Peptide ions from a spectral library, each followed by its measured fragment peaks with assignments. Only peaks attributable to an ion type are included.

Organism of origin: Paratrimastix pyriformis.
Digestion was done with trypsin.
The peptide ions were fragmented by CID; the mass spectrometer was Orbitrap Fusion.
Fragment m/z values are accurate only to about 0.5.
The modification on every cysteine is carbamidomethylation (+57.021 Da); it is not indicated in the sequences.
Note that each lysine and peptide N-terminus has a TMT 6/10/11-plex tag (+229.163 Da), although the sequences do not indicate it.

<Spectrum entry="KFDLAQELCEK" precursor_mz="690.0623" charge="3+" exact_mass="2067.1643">
<mz_array>333.2 376.4 377.5 425.4 482.0 487.3 505.3 506.3 517.6 581.5 587.5 646.2 665.3 666.3 684.3 702.7 778.5 779.5 847.3 849.5 850.6 907.5 908.5 962.6 1018.5 1033.7 1034.7 1035.6 1036.6 1106.6 1107.6 1219.8</mz_array>
<intensity_array>2 16 4 84 12 2 16 4 25 50 2 100 40 13 15 24 23 10 14 5 2 12 8 3 3 6 4 5 3 3 2 9</intensity_array>
<label>"y3(2+)" "y1" "y1 M+1" "b3(2+)" "b4(2+)" "y2-18" "y2" "y2 M+1" "b5(2+)" "b6(2+)" "b1" "b7(2+)" "y3" "y3 M+1" "prec-18(3+)" "b8(2+)" "y4" "y4 M+1" "b10(2+)" "b3" "b3 M+1" "y5" "y5 M+1" "b4" "y6-17" "b5" "b5 M+1" "y6" "y6 M+1" "y7" "y7 M+1" "y8"</label>
</Spectrum>
Assignment confidence: confident, 99%

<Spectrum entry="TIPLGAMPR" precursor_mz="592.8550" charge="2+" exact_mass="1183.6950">
<mz_array>175.1 255.3 272.2 303.3 331.3 371.3 403.3 416.3 426.3 444.4 474.3 583.9 644.3 711.6 741.4 742.5 782.4 854.5 885.6 913.6</mz_array>
<intensity_array>3 15 10 6 30 3 3 11 9 38 5 41 4 9 100 6 22 23 5 39</intensity_array>
<label>"y1" "y2-17" "y2" "a1" "b1" "y7(2+)" "y3" "a2" "b2-18" "b2" "y4" "prec-18(2+)" "y6" "b5" "y7" "y7 M+1" "b6" "y8" "a7" "b7"</label>
</Spectrum>
Assignment confidence: confident, 99%

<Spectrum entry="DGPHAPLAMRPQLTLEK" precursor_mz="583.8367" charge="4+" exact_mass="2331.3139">
<mz_array>318.9 345.2 354.4 376.2 459.3 499.3 500.3 505.2 543.0 566.6 636.3 637.2 663.6 679.3 707.3 708.7 764.8 813.9</mz_array>
<intensity_array>31 5 24 3 3 5 2 8 52 9 6 2 8 2 17 28 3 100</intensity_array>
<label>"b4(2+)" "b1" "b5(2+)" "y1" "b7(2+)" "b3" "b3 M+1" "y2" "y12(3+)" "y13(3+) or b14-18(3+)" "b4" "b4 M+1" "y16(3+)" "a5" "b5" "y10(2+)" "y11(2+)" "y12(2+)"</label>
</Spectrum>
Assignment confidence: confident, 99%

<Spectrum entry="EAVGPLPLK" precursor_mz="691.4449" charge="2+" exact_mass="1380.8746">
<mz_array>331.3 359.3 376.3 377.3 402.2 430.2 431.3 489.3 501.3 529.3 530.4 586.4 587.5 796.5 853.6 952.7 1006.6 1023.8</mz_array>
<intensity_array>6 21 27 3 7 40 3 4 9 62 4 100 6 63 87 25 11 18</intensity_array>
<label>"a1" "b1" "y1" "y1 M+1" "a2" "b2" "b2 M+1" "y2" "a3" "b3" "b3 M+1" "y3" "y3 M+1" "y5 or b6" "y6" "y7" "b8" "y8"</label>
</Spectrum>
Assignment confidence: confident, 99%